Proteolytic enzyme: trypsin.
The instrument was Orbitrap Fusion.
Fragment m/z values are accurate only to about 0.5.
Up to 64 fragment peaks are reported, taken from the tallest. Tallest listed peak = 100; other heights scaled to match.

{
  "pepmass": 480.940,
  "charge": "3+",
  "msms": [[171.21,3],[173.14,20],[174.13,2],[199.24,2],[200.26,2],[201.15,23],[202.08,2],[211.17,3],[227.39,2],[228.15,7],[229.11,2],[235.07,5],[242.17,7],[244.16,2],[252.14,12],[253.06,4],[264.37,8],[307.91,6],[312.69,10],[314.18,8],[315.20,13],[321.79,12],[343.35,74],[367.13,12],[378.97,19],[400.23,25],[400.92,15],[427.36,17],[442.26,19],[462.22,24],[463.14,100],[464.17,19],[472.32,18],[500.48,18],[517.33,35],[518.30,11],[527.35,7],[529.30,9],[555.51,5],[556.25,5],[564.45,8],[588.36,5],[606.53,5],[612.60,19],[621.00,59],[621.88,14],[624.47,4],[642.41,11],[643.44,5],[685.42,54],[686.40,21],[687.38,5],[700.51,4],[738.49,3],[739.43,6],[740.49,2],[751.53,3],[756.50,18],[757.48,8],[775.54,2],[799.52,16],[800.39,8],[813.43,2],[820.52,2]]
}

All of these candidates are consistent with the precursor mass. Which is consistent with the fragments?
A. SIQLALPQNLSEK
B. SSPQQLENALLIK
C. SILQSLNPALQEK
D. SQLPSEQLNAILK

The answer is SILQSLNPALQEK, option C. In terms of matched b and y ions, the counts are 4 for A, 4 for B, 15 for C and 3 for D.

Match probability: 99%
Annotation: 173.14 = a2 | 201.15 = b2 | 312.69 = b6-H2O²⁺ | 314.18 = b3 | 321.79 = b6²⁺ | 343.35 = y6²⁺ | 378.97 = b7²⁺ | 400.23 = y7²⁺ | 427.36 = b8²⁺ | 442.26 = b4 | 463.14 = b9²⁺ | 500.48 = y9²⁺ | 517.33 = y4 | 518.30 = y4 isotope | 529.30 = b5 | 564.45 = y10²⁺ | 588.36 = y5 | 621.00 = y11²⁺ | 642.41 = b6 | 643.44 = b6 isotope | 685.42 = y6 | 686.40 = y6 isotope | 739.43 = b7-NH3 | 740.49 = b7-NH3 isotope | 756.50 = b7 | 757.48 = b7 isotope | 799.52 = y7 | 800.39 = y7 isotope